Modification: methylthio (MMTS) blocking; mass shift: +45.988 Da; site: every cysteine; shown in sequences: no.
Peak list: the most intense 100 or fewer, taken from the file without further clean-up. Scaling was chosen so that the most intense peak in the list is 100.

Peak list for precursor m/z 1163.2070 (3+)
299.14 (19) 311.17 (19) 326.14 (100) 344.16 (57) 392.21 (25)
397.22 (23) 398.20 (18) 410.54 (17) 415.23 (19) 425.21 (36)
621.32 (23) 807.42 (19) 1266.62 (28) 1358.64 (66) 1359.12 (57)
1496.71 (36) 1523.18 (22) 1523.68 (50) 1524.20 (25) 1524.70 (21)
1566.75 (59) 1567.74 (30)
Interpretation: AANSVSQDSSYTDFSFTIAGTAHNAHSVTQSASK (60%)
Precursor neutral mass: 3486.599 Da
Fragment ions: 326.14 (b4-H2O) | 1566.75 (y16) | 344.16 (b4) | 1523.68 (y29++ isotope) | 425.21 (b5-H2O) | 1266.62 (y12) | 392.21 (y4) | 621.32 (y6) | 1523.18 (y29++) | 807.42 (y8)

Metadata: The sample was obtained from Saccharomyces cerevisiae. Proteolytic enzyme: trypsin. Which instrument? Q Exactive.